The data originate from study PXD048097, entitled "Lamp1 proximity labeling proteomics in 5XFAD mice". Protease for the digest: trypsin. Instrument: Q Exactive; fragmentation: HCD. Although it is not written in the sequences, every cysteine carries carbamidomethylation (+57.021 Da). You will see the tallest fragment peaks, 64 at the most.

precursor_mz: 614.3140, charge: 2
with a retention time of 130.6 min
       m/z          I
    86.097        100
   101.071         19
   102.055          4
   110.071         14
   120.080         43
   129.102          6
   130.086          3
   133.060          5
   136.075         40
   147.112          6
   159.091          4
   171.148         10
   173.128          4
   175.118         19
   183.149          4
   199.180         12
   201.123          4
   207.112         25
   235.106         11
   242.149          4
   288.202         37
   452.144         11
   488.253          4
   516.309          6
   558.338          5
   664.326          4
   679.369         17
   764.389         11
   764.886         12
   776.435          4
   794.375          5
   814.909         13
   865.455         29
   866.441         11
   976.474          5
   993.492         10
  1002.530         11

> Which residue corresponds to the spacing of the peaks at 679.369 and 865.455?
A gap of 186.086 fits tryptophan (W), residue mass 186.079.

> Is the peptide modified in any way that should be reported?
Modifications to report: none.

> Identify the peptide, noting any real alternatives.
1. AYQWYLDLR: 99%

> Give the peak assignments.
86.097: Imm-L/I | 101.071: Imm-Q | 136.075: Imm-Y | 159.091: Imm-W | 175.118: y1 | 207.112: a2 | 235.106: b2 | 288.202: y2 | 488.253: y7-H2O++ | 516.309: y4 | 679.369: y5 | 865.455: y6 | 976.474: y7-NH3 | 993.492: y7

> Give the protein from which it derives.
Asparaginyl-tRNA synthetase (Nars2, Q8BGV0), residues 427 to 435.

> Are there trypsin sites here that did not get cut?
No, none.

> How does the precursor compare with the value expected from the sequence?
The calculated m/z equals 614.3115; accordingly, the error equals +4.1 ppm.

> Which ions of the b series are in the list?
b2.